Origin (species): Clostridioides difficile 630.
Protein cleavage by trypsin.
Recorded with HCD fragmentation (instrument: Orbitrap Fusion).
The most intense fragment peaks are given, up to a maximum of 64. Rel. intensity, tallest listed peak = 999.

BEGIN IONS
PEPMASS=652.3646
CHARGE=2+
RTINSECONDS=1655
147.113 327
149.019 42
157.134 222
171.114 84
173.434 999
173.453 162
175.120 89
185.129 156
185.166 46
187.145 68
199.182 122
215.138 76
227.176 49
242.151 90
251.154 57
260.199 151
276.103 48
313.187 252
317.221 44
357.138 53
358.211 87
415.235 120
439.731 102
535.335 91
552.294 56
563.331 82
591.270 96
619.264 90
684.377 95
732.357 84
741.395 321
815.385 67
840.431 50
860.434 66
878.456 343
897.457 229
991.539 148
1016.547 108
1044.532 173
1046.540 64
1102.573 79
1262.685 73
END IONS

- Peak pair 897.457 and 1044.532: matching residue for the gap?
  A difference of 147.075 is observed; it matches phenylalanine (F), residue mass 147.068.

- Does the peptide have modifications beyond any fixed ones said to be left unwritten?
  No modification to report.

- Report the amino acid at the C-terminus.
  Lysine [K].

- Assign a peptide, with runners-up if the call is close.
  ALQLHGGYGFIK
Estimated probability: 0.99

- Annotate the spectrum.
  [(147.11, "y1"), (260.20, "y2"), (684.38, "y6"), (741.40, "y7"), (878.46, "y8"), (439.73, "y8++"), (991.54, "y9"), (185.13, "b2"), (313.19, "b3"), (563.33, "b5"), (840.43, "b8"), (897.46, "b9"), (1044.53, "b10"), (1102.57, "y10-NH3"), (157.13, "a2"), (535.34, "a5"), (242.15, "int LQ")]

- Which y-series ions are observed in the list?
  y1, y2, y6, y7, y8 and y9.